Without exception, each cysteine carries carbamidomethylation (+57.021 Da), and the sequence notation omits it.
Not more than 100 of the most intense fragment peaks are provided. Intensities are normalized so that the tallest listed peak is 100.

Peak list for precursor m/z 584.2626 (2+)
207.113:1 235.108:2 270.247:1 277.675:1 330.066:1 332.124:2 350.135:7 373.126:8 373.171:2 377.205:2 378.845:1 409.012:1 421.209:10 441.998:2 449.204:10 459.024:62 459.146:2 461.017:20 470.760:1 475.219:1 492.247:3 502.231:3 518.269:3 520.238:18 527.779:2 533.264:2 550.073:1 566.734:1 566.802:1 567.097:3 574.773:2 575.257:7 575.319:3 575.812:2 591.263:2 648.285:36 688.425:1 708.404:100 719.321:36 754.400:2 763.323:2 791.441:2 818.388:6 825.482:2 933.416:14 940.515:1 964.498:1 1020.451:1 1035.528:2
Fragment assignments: 207.113 -> a2+; 235.108 -> b2+; 332.124 -> b3-H2O+; 350.135 -> b3+; 373.171 -> internal SDVA; 421.209 -> a4+; 449.204 -> b4+; 492.247 -> a5+; 502.231 -> b5-H2O+; 520.238 -> b5+; 575.257 -> precursor-H2O++; 591.263 -> y5+; 648.285 -> y6+; 719.321 -> y7+; 763.323 -> b8+; 818.388 -> y8+; 933.416 -> y9+; 1020.451 -> y10+
Suggested sequence: FSDVAGADEEK
Confidence in the match: very strong
Close rivals: none
Mods: none; Explained intensity: 41%; Bond coverage: 7 of 10; Precursor neutral mass: 1166.511 Da; Order taken from the database: A7-D8, E9-K11

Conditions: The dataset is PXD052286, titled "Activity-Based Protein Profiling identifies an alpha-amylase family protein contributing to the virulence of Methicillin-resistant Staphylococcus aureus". The sample is from Staphylococcus aureus. Sample conditions: strain: USA300 JE2; material: cells; medium: tryptic soy agar with 100 mM MgCl2; time: 24 h growth; extract: streptavidin enrichment of probe-labelled proteins. Digestion protease: trypsin. Note that the data were acquired on LTQ Orbitrap with CID fragmentation.